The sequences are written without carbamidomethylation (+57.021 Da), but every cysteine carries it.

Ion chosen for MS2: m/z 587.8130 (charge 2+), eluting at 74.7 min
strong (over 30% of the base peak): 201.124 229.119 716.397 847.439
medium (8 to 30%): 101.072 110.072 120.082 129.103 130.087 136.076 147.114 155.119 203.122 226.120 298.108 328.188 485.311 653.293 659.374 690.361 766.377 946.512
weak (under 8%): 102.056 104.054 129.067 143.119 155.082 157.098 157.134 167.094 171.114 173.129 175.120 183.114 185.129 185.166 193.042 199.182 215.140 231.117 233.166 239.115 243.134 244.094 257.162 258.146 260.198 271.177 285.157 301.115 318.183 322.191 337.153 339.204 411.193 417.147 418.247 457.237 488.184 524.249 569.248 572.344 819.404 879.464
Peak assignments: immonium Q = 101.072, immonium M = 104.054, y1-H2O = 129.103, y1-NH3 = 130.087, y1 = 147.114, a2 = 201.124, internal VM-CO = 203.122, internal PQ = 226.120, b2 = 229.119, internal VM = 231.117, y2 = 260.198, b3 = 328.188, internal PQL = 339.204, y4 = 485.311, y5 = 572.344, y6 = 659.374, y7 = 716.397, y8 = 847.439, y9 = 946.512
Peptide: DLVMGSSPQLK
Match confidence: near certain
Modified residues: none | Elemental formula: C50H87N13O17S | Calculated mass: 1173.6064 Da | Error: +4.3 ppm | Intensity explained: 64% | Protein: Ankyrin repeat domain-containing protein SOWAHC (SOWAHC, Q53LP3) | Protein positions: 207-217

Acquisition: Taxon: Homo sapiens. The digestion used trypsin. The technique used to fragment the peptides was HCD.